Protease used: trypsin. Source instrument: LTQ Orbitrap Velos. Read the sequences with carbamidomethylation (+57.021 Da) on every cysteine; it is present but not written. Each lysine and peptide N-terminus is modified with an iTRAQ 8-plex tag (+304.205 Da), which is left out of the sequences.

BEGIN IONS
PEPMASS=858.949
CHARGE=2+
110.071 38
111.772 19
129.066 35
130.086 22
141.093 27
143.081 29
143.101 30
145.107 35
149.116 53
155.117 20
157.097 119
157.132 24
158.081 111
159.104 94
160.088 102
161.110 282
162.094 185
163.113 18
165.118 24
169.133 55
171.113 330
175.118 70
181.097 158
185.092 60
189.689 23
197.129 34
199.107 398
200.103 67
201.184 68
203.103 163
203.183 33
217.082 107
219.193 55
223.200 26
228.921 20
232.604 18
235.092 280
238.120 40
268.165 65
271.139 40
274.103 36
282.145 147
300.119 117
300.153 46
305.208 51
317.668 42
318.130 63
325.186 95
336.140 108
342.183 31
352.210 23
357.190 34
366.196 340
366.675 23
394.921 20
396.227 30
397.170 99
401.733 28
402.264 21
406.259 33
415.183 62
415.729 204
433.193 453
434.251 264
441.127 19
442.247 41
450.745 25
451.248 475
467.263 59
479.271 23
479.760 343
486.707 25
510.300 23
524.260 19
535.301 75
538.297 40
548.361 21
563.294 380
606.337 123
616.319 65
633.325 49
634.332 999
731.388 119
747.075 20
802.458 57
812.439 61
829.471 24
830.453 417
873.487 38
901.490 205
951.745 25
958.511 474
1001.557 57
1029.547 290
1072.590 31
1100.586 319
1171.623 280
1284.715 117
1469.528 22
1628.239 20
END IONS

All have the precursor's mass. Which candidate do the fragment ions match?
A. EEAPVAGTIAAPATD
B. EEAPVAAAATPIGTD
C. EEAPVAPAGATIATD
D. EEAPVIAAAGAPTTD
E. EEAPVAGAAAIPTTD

Answer: E
Matched b and y ions: 8 for A, 7 for B, 7 for C, 9 for D and 14 for E.

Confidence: 0.99
Matched peaks: 235.092 [y2], 336.140 [y3], 433.193 [y4], 434.251 [b1], 563.294 [b2], 634.332 [b3], 731.388 [b4], 830.453 [b5], 901.490 [b6], 958.511 [b7], 1029.547 [b8], 1100.586 [b9], 1171.623 [b10], 1284.715 [b11], 217.082 [y2-H2O], 318.130 [y3-H2O], 415.183 [y4-H2O], 616.319 [b3-H2O], 812.439 [b5-H2O], 406.259 [a1], 535.301 [a2], 606.337 [a3], 802.458 [a5], 1001.557 [a8], 1072.590 [a9], 129.066 [AG internal], 143.081 [AA internal], 169.133 [PV-CO internal], 171.113 [VA internal], 181.097 [PT-H2O internal], 185.092 [TT-H2O internal], 197.129 [PV internal], 199.107 [PT internal], 200.103 [AGA internal], 203.103 [TT internal], 268.165 [APV internal], 271.139 [AGAA internal], 282.145 [PTT-H2O internal], 300.153 [PTT internal], 325.186 [PVAG internal], 467.263 [PVAGAA internal]